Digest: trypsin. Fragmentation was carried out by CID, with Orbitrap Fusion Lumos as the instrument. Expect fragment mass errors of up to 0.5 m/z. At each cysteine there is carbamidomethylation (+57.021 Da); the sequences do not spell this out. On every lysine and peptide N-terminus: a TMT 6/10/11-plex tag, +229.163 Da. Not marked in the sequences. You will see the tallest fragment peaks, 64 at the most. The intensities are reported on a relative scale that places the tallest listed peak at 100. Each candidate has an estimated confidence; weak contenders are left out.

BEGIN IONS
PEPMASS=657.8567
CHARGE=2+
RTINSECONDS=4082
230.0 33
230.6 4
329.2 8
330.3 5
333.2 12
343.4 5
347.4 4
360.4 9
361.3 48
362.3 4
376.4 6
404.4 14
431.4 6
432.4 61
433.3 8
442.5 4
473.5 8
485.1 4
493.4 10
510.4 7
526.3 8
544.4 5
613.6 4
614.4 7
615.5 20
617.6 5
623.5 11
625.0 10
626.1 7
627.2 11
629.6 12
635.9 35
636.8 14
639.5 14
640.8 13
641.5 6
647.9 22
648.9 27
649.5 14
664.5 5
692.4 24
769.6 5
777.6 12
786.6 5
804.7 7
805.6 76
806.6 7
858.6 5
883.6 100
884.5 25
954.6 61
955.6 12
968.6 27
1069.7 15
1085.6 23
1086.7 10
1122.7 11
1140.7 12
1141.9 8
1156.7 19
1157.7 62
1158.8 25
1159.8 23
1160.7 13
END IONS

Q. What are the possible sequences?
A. MAPYIYTAR (near certain, 99%)

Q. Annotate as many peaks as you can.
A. 883.6 (y7) | 805.6 (b5) | 432.4 (b2) | 954.6 (y8) | 361.3 (b1) | 648.9 (parent-H2O(2+)) | 968.6 (b6) | 884.5 (y7 M+1) | 692.4 (b4) | 1069.7 (b7) | 404.4 (a2) | 955.6 (y8 M+1) | 1140.7 (b8) | 333.2 (a1) | 1122.7 (b8-H2O) | 623.5 (y5) | 493.4 (y4-NH3) | 329.2 (y3-H2O) | 433.3 (b2 M+1) | 1141.9 (b8 M+1) | 510.4 (y4) | 806.6 (b5 M+1) | 786.6 (y6) | 664.5 (a4) | 442.5 (y7(2+)) | 347.4 (y3) | 362.3 (b1 M+1)

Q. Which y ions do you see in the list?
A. y3, y4, y5, y6, y7 and y8.

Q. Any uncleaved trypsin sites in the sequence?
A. None present.

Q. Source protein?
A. Small ribosomal subunit protein uS2 (rpsB, Q31K59), residues 27 to 35 (other genes whose proteins hold it: 1).

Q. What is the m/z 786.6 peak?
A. The annotation at m/z 786.6 is y6, which stands for the last 6 residues (YIYTAR), charge 1+.